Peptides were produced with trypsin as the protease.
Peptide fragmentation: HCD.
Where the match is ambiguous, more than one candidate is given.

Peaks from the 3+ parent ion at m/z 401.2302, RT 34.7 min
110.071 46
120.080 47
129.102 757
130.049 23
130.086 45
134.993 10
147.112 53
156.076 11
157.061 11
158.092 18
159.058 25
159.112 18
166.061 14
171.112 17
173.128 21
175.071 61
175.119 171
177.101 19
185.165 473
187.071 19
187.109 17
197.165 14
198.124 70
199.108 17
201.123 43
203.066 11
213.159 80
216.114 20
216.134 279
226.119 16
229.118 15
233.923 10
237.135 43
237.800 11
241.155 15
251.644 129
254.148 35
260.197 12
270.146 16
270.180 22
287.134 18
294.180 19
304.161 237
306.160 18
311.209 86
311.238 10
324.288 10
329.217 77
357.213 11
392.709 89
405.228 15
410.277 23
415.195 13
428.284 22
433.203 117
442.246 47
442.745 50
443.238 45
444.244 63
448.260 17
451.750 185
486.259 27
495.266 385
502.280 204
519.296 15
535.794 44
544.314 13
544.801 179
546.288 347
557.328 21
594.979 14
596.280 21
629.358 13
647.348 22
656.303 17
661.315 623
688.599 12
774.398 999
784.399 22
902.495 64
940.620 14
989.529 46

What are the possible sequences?
1. LVSKLDLEER - 99%

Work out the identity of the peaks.
y1+	175.119
y2+	304.161
y3+	433.203
y4+	546.288
y5+	661.315
y6+	774.398
y7+	902.495
y7++	451.750
y8+	989.529
y8++	495.266
y9++	544.801
b2+	213.159
b4+	428.284
y1-NH3+	158.092
y2-NH3+	287.134
y3-H2O+	415.195
y7-H2O++	442.745
y7-NH3++	443.238
y8-H2O++	486.259
y9-H2O++	535.794
b4-H2O+	410.277
a2+	185.165
int VS-CO	159.112
int VS	187.109
int SK-H2O	198.124
int LD-CO	201.123
int SK	216.134
int LD	229.118
int SKL-H2O	311.209
int SKL	329.217
int KLD	357.213
int SKLD	444.244

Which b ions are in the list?
b2 and b4.